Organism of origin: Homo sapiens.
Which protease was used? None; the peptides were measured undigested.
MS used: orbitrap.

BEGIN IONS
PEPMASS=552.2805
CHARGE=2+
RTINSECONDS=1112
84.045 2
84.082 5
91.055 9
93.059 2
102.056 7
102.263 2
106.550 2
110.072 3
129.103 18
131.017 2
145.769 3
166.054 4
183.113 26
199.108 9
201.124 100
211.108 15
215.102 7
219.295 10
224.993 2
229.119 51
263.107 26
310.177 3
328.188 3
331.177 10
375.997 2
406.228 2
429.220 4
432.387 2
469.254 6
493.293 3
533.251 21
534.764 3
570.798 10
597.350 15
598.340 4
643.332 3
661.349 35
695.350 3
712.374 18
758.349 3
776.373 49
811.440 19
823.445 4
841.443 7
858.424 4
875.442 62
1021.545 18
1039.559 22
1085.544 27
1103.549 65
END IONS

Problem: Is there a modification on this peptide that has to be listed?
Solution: Yes. What should be reported: oxidation on M9.

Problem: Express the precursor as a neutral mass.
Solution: The m/z less the proton mass (1.00728), all multiplied by 2, is 1102.546 Da.

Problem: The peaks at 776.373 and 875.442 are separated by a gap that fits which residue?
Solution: Difference 99.069, in line with valine (V) (residue mass 99.068).

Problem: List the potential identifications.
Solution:
- EVVDKRNPM[Oxidation] 99%

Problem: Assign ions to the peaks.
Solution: 201.124 is a2 | 1103.549 is p | 875.442 is y7 | 229.119 is b2 | 776.373 is y6 | 661.349 is y5 | 263.107 is y2 | 533.251 is y4 | 811.440 is y7-64 | 712.374 is y6-64 | 211.108 is b2-18 | 597.350 is y5-64 | 331.177 is y5(2+) | 199.108 is y2-64 | 215.102 is int VD | 102.056 is a1 | 469.254 is y4-64 | 84.082 is imm. K-17 | 823.445 is b7-18 | 166.054 is y1 | 429.220 is y7-18(2+) | 858.424 is y7-17 | 310.177 is b3-18 | 328.188 is b3 | 84.045 is imm. E-18

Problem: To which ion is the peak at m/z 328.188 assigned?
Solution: It is b3 at m/z 328.188: the first 3 residues (EVV), charge 1+.